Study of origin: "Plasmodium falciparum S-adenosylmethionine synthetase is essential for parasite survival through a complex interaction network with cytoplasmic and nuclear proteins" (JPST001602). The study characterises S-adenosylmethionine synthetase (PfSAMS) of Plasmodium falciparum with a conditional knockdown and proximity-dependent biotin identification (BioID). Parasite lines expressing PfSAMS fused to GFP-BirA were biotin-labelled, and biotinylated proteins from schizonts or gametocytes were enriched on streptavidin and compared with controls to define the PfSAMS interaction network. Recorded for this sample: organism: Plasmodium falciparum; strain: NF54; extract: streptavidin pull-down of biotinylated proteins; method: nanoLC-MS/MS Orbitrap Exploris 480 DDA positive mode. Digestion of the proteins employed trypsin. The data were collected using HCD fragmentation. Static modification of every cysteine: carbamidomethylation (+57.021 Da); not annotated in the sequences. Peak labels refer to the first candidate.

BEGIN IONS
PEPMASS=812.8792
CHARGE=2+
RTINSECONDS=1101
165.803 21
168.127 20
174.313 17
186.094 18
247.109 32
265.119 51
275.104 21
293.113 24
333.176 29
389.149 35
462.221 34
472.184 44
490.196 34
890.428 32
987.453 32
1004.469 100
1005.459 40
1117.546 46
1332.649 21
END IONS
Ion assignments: a2 (265.119), b2-H2O (275.104), b2 (293.113), y3 (333.176), b3-H2O (389.149), y4 (462.221), b4-H2O (490.196), y8 (890.428), y9-NH3 (987.453), y9 (1004.469), y10 (1117.546), y12 (1332.649)
Rank 1: EYNTINNTNVEGEK, 0.90
Chemical formula: C67H105N19O28
Calculated monoisotopic mass: 1623.7376 Da
Intensity explained: 70%
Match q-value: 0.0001
Order not fixed by the main ion series: E1-Y2, N3-T4, N7-V10, G12-K14